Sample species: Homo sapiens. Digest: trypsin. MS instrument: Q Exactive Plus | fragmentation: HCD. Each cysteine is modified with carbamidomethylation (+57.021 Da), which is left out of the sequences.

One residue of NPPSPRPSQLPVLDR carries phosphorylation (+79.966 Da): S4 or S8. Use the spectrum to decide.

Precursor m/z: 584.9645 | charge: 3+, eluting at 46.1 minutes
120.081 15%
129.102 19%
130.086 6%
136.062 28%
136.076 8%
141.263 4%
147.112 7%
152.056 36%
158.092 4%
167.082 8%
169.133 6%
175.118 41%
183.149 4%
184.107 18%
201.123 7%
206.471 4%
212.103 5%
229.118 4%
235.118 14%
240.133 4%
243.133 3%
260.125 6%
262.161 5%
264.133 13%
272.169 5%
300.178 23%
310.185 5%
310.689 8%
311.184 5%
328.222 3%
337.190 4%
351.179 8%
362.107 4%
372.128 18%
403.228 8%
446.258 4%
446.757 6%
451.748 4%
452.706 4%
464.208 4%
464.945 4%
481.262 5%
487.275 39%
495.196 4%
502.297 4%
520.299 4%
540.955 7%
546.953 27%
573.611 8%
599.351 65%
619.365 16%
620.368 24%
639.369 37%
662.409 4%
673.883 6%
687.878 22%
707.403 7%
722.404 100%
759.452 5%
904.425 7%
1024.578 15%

Checked against y11²⁺ at 639.369 and y9 at 1024.578: S4 fits, no fit for S8. S4 is the site: NPPS(+79.97)PRPSQLPVLDR.

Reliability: very high, 99%
Ion assignments:
y13-H3PO4²⁺ 722.40
y5 599.35
y1 175.12
y11²⁺ 639.37
y14³⁺ 546.95
y5²⁺ 300.18
a2 184.11
y9 1024.58
y3 403.23
internal-LD-CO 201.12
y12-H3PO4²⁺ 673.88
b2 212.10
y1-NH3 158.09
internal-LD 229.12
y4 502.30